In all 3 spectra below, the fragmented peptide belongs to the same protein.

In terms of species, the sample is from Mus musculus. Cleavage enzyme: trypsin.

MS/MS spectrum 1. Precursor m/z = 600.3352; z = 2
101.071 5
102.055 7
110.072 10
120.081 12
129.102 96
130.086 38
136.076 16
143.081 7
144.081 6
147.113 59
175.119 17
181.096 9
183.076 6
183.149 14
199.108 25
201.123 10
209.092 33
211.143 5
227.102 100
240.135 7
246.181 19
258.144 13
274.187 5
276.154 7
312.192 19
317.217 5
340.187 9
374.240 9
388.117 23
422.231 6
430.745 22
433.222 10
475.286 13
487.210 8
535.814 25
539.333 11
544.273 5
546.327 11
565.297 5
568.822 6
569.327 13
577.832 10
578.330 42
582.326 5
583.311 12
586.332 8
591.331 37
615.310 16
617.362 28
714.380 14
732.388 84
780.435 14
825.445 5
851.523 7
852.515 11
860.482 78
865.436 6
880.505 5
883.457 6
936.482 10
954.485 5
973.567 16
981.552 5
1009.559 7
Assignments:
mz,ion
147.113,y1
246.181,y2
317.217,y3
374.240,y4
475.286,y5
546.327,y6
617.362,y7
732.388,y8
860.482,y9
430.745,y9^2
973.567,y10
535.814,y11^2
227.102,b2
340.187,b3
583.311,b5
883.457,b9
954.485,b10
129.102,y1-18
130.086,y1-17
714.380,y8-18
422.231,y9-17^2
209.092,b2-18
565.297,b5-18
865.436,b9-18
433.222,b9-18^2
936.482,b10-18
102.055,a1
199.108,a2
312.192,a3
591.331,precursor-18^2
143.081,internal-AA
183.149,internal-PI-28
211.143,internal-PI
Best match: (+27.99)-TPIKDAATGAVK
Confidence in the match: good

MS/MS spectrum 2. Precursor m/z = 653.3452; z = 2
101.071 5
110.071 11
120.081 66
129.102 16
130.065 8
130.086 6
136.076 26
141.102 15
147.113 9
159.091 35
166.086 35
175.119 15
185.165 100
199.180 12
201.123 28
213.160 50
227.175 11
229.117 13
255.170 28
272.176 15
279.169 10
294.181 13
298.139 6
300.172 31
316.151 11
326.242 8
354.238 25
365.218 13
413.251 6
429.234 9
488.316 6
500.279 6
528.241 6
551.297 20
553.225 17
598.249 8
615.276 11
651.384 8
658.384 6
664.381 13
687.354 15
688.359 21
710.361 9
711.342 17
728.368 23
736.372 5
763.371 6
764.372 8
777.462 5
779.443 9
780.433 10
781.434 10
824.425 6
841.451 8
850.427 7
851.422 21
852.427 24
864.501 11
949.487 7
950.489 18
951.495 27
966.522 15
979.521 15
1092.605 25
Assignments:
mz,ion
166.086,y1
279.169,y2
300.172,b2
413.251,b3
500.279,b4
728.368,b7
841.451,b8
710.361,b7-18
711.342,b7-17
824.425,b8-17
272.176,a2
120.081,immonium F
159.091,immonium W
Best match: IWISNGGLADIF
Confidence in the match: firm

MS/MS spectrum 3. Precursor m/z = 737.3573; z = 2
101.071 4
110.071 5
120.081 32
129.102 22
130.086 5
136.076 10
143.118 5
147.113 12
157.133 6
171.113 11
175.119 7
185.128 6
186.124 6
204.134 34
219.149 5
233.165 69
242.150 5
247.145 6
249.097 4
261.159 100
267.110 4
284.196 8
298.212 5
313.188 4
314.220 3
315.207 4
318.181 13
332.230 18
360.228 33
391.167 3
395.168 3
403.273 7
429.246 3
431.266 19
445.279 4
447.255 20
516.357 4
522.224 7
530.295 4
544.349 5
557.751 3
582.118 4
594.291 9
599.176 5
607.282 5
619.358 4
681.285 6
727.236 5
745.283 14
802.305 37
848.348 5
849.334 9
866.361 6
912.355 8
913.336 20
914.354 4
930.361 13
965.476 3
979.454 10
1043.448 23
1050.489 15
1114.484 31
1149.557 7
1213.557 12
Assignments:
mz,ion
147.113,y1
204.134,y2
332.230,y3
447.255,y4
594.291,y5
745.283,y6
802.305,y7
930.361,y8
1043.448,y9
522.224,y9^2
1114.484,y10
557.751,y10^2
1213.557,y11
607.282,y11^2
261.159,b2
360.228,b3
431.266,b4
544.349,b5
129.102,y1-18
130.086,y1-17
186.124,y2-18
314.220,y3-18
429.246,y4-18
530.295,y5-64
681.285,y6-64
866.361,y8-64
912.355,y8-18
913.336,y8-17
979.454,y9-64
1050.489,y10-64
1149.557,y11-64
233.165,a2
403.273,a4
516.357,a5
143.118,internal-VA-28
157.133,internal-AL-28
171.113,internal-VA
185.128,internal-AL
219.149,internal-FV-28
242.150,internal-LQ
247.145,internal-FV
284.196,internal-VAL
313.188,internal-ALQ
318.181,internal-FVA
391.167,internal-M(+15.99)DK
101.071,immonium Q
120.081,immonium F
Best match: LFVALQGC(+47.98)M(+15.99)DKGK
Confidence in the match: good

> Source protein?
Very long-chain specific acyl-CoA dehydrogenase, mitochondrial (Acadvl, P50544).

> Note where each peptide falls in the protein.
IWISNGGLADIF (249-260), TPIKDAATGAVK (266-277), LFVALQGCMDKGK (471-483).

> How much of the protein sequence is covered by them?
A total of 37 of 656 residues (6%).